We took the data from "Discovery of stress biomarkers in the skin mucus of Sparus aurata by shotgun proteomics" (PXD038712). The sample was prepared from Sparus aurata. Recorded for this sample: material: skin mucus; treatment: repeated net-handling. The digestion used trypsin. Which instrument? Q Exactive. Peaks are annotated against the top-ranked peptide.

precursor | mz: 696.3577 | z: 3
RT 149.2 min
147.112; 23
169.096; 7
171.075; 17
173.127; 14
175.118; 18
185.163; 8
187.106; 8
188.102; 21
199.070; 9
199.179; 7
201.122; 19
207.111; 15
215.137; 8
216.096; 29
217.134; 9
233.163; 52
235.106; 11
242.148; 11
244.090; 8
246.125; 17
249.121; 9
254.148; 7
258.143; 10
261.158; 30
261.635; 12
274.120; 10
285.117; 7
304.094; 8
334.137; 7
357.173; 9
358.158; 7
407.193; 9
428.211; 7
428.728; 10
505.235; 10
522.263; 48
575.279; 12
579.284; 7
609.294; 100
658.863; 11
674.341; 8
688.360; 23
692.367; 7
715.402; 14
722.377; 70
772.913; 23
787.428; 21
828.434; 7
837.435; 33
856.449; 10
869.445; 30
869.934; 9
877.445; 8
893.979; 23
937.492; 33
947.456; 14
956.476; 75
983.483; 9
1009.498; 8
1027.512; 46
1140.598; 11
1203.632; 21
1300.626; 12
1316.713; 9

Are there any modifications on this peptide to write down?
Yes, namely carbamidomethylation on C9.

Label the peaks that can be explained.
y5 609.294
y8 956.476
y6 722.377
a2 233.163
y4 522.263
y9 1027.512
y7 869.445
b2 261.158
b7 688.360
b8 787.428
IS internal 201.122
y1 175.118
C(cam)I-CO internal 246.125
SF-CO internal 207.111
IS-CO internal 173.127
b9 947.456
y4++ 261.635
b6 575.279
y11 1300.626
AGL internal 242.148
y10 1140.598
SF internal 235.106
y4-NH3 505.235
C(cam)I internal 274.120
DAGL internal 357.173
DAG internal 244.090
y9-H2O 1009.498
FAD internal 334.137

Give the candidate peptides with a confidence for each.
  LFADAGLVC(cam)IASFISPYSR | 99%

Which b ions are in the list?
b2, b6, b7, b8 and b9.